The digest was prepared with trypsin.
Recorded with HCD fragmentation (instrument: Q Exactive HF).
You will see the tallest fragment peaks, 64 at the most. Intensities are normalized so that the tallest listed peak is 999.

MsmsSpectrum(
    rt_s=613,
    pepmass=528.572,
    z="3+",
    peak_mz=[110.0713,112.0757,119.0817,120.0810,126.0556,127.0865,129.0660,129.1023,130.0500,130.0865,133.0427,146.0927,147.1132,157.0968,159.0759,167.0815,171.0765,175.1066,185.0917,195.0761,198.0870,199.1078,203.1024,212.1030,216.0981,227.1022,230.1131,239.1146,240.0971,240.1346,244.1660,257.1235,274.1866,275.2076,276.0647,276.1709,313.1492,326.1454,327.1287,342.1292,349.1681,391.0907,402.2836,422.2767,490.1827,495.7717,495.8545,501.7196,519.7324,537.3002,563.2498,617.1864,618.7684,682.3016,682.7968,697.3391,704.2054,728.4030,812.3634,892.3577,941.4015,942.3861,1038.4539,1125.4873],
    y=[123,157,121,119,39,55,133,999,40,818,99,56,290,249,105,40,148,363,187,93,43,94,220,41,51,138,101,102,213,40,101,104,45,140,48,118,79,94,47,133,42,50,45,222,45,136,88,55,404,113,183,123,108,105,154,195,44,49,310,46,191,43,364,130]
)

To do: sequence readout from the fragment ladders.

For precursor m/z 528.572 and charge 3+: neutral mass 1582.694 Da.

y ions, from the C-terminus, starting at water plus a proton (19.018):
y1 147.1132: +128.0954 = K
y2 275.2076: +128.0944 = K
y3 422.2767: +147.0691 = F
y4 537.3002: +115.0235 = D
y5 697.3391: +160.0389 = C(+57.02)
y6 812.3634: +115.0243 = D
y7 941.4015: +129.0381 = E
y8 1038.4539: +97.0524 = P
y9 1125.4873: +87.0334 = S
Between the last y ion and the whole peptide (MH+): 458.21 = an unread stretch

Together the steps give (458.21 Da)SPEDC[Carbamidomethyl]DFKK, with each open stretch written as its mass.

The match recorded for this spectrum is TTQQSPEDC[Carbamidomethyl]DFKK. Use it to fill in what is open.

- TTQQ: calculated 458.213, observed 458.21
Its calculated mass is 1582.693 Da, and the precursor gives 1582.694.

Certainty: 99%
Fragment annotation: 147.1132 -> y(1) +K, 275.2076 -> y(2) +K, 422.2767 -> y(3) +F, 537.3002 -> y(4) +D, 697.3391 -> y(5) +C[Carbamidomethyl], 349.1681 -> y(5)++, 812.3634 -> y(6) +D, 941.4015 -> y(7) +E, 1038.4539 -> y(8) +P, 519.7324 -> y(8)++, 1125.4873 -> y(9) +S, 563.2498 -> y(9)++, 203.1024 -> b(2) +TT, 129.1023 -> y(1)-H2O, 130.0865 -> y(1)-NH3, 618.7684 -> y(10)-NH3++, 682.3016 -> y(11)-H2O++, 682.7968 -> y(11)-NH3++, 185.0917 -> b(2)-H2O, 313.1492 -> b(3)-H2O, 175.1066 -> a(2), 198.0870 -> QS-H2O internal, 199.1078 -> PE-CO internal, 212.1030 -> TQ-H2O internal, 216.0981 -> QS internal, 227.1022 -> PE internal, 230.1131 -> TQ internal, 257.1235 -> QQ internal, 276.0647 -> DC[Carbamidomethyl] internal, 276.1709 -> FK internal, 342.1292 -> PED internal, 391.0907 -> DC[Carbamidomethyl]D internal, 617.1864 -> PEDC[Carbamidomethyl]D internal, 120.0810 -> immonium F, 133.0427 -> immonium C(cam)